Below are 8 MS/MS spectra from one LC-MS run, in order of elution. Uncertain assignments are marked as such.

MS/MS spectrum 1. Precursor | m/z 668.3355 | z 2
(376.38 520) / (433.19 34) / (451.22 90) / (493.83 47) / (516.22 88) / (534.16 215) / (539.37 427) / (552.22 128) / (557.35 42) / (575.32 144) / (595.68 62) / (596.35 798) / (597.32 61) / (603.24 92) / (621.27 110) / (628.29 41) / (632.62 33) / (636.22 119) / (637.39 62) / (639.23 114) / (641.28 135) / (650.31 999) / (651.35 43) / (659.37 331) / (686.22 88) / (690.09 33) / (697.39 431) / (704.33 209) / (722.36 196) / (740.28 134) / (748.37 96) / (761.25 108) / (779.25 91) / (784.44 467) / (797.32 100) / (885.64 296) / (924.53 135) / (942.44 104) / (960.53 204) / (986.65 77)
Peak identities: 376.38 = y1+; 433.19 = b4-H2O+; 451.22 = b4+; 493.83 = y7++; 534.16 = b5-H2O+; 539.37 = y2+; 552.22 = b5+; 575.32 = y8++; 596.35 = y3+; 597.32 = y3+ M+1; 621.27 = b6-H2O+; 639.23 = b6+; 659.37 = precursor-H2O++; 697.39 = y4+; 722.36 = b7-H2O+; 740.28 = b7+; 779.25 = b8-H2O+; 784.44 = y5+; 797.32 = b8+; 942.44 = b9-H2O+; 960.53 = b9+; 986.65 = y7+
Peptide matches:
1. ADYTTSTGYK[TMT6plex] (firm, 99%)
Molecular formula: C56[13C]4H91N12[15N]O21
Mass error: +0.6 ppm
Share of listed intensity explained: 64%
Protein match: Uncharacterized protein (PAPYR_6931, A0ABQ8UEA1)
Neutral mass: 1334.656 Da

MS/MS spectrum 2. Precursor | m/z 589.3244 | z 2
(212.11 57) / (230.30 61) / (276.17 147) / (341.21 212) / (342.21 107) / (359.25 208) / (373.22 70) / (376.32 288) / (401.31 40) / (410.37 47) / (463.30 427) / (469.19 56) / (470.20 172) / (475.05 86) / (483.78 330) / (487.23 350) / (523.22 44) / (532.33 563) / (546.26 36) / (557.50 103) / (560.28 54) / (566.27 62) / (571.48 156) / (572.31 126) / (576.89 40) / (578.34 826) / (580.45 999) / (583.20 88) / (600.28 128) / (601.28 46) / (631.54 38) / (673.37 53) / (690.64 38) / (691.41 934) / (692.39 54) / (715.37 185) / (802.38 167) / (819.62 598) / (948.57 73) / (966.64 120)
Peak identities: 212.11 = b2+; 341.21 = b3-H2O+; 359.25 = b3+ or y1-NH3+; 376.32 = y1+; 401.31 = y5-H2O++; 410.37 = y5++; 463.30 = y2+; 469.19 = b4-H2O+; 470.20 = b4-NH3+; 483.78 = y6++; 487.23 = b4+; 532.33 = y7++; 560.28 = y3-H2O+; 578.34 = y3+; 580.45 = precursor-H2O++; 583.20 = b5-NH3+; 600.28 = b5+; 601.28 = b5+ M+1; 673.37 = y4-H2O+; 691.41 = y4+; 692.39 = y4+ M+1; 715.37 = b6+; 802.38 = b7+; 819.62 = y5+; 948.57 = y6-H2O+; 966.64 = y6+
Peptide matches:
1. NPFQLDSK[TMT6plex] (firm, 99%)
Molecular formula: C50[13C]4H85N12[15N]O16
Mass error: +0.1 ppm
Share of listed intensity explained: 86%
Neutral mass: 1176.634 Da

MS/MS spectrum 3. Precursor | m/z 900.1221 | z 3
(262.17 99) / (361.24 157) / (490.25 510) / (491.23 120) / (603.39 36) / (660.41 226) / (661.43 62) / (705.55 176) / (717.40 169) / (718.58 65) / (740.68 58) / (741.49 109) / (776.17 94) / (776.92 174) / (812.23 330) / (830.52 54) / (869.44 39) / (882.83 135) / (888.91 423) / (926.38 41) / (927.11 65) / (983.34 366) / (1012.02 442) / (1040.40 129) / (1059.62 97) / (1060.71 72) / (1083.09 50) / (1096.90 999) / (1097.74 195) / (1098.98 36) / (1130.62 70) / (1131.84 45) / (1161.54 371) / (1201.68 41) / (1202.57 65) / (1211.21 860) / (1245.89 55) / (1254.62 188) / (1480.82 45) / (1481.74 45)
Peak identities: 262.17 = y2+; 361.24 = y3+; 490.25 = y4+; 491.23 = y4+ M+1; 603.39 = y5+; 660.41 = y6+; 661.43 = y6+ M+1; 717.40 = y7+; 718.58 = y7+ M+1; 830.52 = y8+; 1059.62 = y10+; 1060.71 = y10+ M+1; 1130.62 = y11+; 1201.68 = y12+; 1254.62 = y13-H2O+
Peptide matches:
1. [TMT6plex]-LC[Carbamidomethyl]PTNYM[Oxidation]TQAAAANDLGGIEVSR via the M+1 peak (good, 85%)
Molecular formula: C110[13C]4H186N31[15N]O39S2
Share of listed intensity explained: 27%
Protein match: Glucosamine-6-phosphate deaminase (PAPYR_5649, A0ABQ8UHG3)
Neutral mass: 2697.344 Da (M+1 peak)

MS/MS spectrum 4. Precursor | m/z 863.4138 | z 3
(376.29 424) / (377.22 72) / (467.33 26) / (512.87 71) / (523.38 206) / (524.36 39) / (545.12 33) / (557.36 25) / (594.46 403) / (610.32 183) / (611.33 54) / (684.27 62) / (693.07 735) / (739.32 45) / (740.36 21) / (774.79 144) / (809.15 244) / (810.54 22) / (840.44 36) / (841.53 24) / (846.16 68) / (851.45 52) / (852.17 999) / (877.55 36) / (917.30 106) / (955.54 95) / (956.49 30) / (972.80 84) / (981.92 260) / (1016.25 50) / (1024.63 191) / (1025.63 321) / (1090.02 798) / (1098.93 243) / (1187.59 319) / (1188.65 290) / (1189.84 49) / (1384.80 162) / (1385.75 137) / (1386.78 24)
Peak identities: 376.29 = y1+; 377.22 = y1+ M+1; 512.87 = b6++; 523.38 = y2+; 524.36 = y2+ M+1; 557.36 = b3+; 594.46 = b7++; 610.32 = y3+; 611.33 = y3+ M+1; 739.32 = y4+; 740.36 = y4+ M+1; 840.44 = y5+; 841.53 = y5+ M+1; 877.55 = b5+; 955.54 = y6+; 956.49 = y6+ M+1; 1016.25 = y14++; 1024.63 = b6+ or b15-NH3++; 1187.59 = b7+; 1188.65 = b7+ M+1
Peptide matches:
1. [TMT6plex]-IDVC[Carbamidomethyl]C[Carbamidomethyl]FYPSNM[Oxidation]DTESFK[TMT6plex] via the M+1 peak (good, 85%)
2. [TMT6plex]-IDVC[Carbamidomethyl]C[Carbamidomethyl]FYPSN[Deamidated]M[Oxidation]DTESFK[TMT6plex] (speculative, 5%)
The extra dalton could be deamidation or an isotope peak.
Molecular formula: C107[13C]8H173N23[15N]2O36S3
Share of listed intensity explained: 36%
Protein match: 3-ketodihydrosphingosine reductase (PAPYR_7502, A0ABQ8UCV7)
Neutral mass: 2587.220 Da (M+1 peak)

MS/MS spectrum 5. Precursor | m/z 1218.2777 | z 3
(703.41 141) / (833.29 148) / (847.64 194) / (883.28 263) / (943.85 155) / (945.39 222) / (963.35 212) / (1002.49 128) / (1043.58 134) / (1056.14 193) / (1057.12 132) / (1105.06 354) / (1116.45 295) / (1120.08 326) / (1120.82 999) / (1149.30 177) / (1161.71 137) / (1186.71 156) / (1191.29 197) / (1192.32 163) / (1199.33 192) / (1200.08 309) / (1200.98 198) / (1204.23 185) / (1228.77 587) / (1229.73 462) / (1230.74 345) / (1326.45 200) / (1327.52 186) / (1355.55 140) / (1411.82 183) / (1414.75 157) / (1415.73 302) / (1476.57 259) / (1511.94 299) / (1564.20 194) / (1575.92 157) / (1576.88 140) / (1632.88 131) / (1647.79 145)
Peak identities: -
Peptide matches: no peptide assigned
Neutral mass: 3651.811 Da

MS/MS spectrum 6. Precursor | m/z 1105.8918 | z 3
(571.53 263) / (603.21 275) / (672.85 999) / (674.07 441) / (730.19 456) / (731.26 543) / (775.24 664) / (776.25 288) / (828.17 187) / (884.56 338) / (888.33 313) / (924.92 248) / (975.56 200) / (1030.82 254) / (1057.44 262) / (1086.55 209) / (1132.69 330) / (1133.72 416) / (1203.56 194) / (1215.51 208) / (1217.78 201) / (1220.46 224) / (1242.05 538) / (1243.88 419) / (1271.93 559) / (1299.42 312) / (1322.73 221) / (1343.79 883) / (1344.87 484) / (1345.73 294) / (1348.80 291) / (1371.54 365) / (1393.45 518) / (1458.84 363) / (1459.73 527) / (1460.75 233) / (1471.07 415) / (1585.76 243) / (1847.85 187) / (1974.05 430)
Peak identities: 571.53 = b9++; 603.21 = y5+; 672.85 = y12++; 730.19 = b5+; 775.24 = y7+; 776.25 = y7+ M+1; 888.33 = y8+; 924.92 = y16++; 1132.69 = y10+; 1459.73 = y13+; 1460.75 = y13+ M+1; 1847.85 = y16+
Peptide matches:
1. [TMT6plex]-ITTGQPSNLVEVDC[Carbamidomethyl]LDPN[Deamidated]PFITAAEVER (tentative, 55%)
2. [TMT6plex]-ITTGQ[Deamidated]PSNLVEVDC[Carbamidomethyl]LDPNPFITAAEVER (speculative, 15%)
3. [TMT6plex]-ITTGQPSN[Deamidated]LVEVDC[Carbamidomethyl]LDPNPFITAAEVER (speculative, 5%)
Same sequence; the site is what is uncertain.
Neutral mass: 3314.654 Da

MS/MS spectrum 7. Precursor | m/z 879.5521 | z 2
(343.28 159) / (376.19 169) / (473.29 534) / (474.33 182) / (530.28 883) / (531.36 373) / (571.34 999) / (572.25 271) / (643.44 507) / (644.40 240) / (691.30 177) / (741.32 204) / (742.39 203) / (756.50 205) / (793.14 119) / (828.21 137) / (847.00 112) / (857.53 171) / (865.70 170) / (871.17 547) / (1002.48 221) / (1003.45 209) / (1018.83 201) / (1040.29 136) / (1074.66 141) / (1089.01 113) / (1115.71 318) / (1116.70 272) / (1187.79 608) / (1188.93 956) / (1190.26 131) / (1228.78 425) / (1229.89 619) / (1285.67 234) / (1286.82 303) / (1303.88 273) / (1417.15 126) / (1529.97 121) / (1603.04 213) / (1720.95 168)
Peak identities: 343.28 = b1+; 376.19 = y1+; 473.29 = y2+; 474.33 = y2+ M+1; 530.28 = y3+; 531.36 = y3+ M+1; 571.34 = b3+; 572.25 = b3+ M+1; 643.44 = y4+; 644.40 = y4+ M+1; 741.32 = b5+; 756.50 = y5+; 1002.48 = b7+; 1115.71 = b8+; 1116.70 = b8+ M+1; 1187.79 = y9+; 1228.78 = b9+; 1285.67 = b10+
Peptide matches:
1. [TMT6plex]-LLN[Deamidated]GLFNIIGPK[TMT6plex] (good, 95%)
Molecular formula: C78[13C]8H142N16[15N]2O20
Mass error: +2.3 ppm
Share of listed intensity explained: 56%
Protein match: Glycolipid transfer protein (PAPYR_5931, A0ABQ8UIY4)
Neutral mass: 1757.090 Da

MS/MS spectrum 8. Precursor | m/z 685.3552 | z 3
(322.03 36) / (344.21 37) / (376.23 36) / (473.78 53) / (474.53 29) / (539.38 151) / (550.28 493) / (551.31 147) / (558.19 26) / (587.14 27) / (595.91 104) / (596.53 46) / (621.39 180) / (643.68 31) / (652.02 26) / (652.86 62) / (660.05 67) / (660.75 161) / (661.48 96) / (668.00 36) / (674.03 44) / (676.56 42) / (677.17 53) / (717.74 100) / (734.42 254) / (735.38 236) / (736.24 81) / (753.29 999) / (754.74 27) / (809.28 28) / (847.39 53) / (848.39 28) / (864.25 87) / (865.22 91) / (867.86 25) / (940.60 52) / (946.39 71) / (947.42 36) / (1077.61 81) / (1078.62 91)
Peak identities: 539.38 = b7++; 550.28 = y4+; 551.31 = y4+ M+1; 595.91 = b8++; 621.39 = b3+ or y5+; 660.75 = y11++ or b9++; 717.74 = y12++ or b10++; 734.42 = b4+; 735.38 = y6+; 736.24 = y6+ M+1; 753.29 = b11++; 847.39 = y7-NH3+; 848.39 = y7-NH3+ M+1; 940.60 = b14++; 946.39 = b6+; 947.42 = b6+ M+1; 1077.61 = b7+
Peptide matches:
1. [TMT6plex]-FMILPDMLQ[Deamidated]NAPMFR (tentative, 50%)
2. [TMT6plex]-FMILPDMLQN[Deamidated]APMFR (tentative, 50%)
Same sequence; the site is what is uncertain.
Protein match: Small nuclear ribonucleoprotein Sm D3 (PAPYR_3121, A0ABQ8UPX6)
Neutral mass: 2053.044 Da

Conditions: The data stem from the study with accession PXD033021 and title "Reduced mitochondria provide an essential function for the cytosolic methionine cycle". In terms of species, the sample is from Paratrimastix pyriformis. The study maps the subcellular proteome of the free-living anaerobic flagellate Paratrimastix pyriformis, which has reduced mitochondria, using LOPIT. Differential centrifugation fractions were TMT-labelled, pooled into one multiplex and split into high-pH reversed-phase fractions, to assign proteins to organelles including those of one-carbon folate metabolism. Sample details: material: cells; tmt channels: differential centrifugation subcellular fractions (LOPIT). Digestion of the proteins employed trypsin. Recorded with CID fragmentation (instrument: Orbitrap Fusion). Fragments were measured at unit resolution, so match them within 0.5 m/z.